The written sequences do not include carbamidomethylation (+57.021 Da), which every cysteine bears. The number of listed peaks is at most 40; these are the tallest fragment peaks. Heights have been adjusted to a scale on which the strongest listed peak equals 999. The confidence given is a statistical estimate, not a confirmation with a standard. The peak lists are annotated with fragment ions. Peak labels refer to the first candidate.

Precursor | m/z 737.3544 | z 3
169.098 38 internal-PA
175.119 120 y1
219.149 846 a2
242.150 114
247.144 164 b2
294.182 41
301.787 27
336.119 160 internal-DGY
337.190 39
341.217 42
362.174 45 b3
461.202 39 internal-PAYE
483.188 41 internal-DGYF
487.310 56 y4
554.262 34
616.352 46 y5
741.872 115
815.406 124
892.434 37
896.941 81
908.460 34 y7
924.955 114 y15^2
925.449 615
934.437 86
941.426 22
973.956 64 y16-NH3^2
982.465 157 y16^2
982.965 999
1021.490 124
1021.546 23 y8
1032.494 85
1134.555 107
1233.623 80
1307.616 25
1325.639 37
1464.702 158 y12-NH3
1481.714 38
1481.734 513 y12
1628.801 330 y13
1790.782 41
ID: FVDGYFPAYELYEEGVRR (0.99)
Molecular formula: C104H144N24O30
Calculated monoisotopic mass: 2209.0480 Da
Precursor mass error: -3.0 ppm
Protein: SRP54-type proteins GTP-binding domain-containing protein (SMACR_09270, A0A8S8ZII5)
Location: 285-302
Protein's organism: Sordaria macrospora
Precursor neutral mass: 2209.041 Da

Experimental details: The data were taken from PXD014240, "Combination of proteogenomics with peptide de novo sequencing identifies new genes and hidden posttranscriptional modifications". The sample material stems from Sordaria macrospora. Cleavage enzyme: trypsin.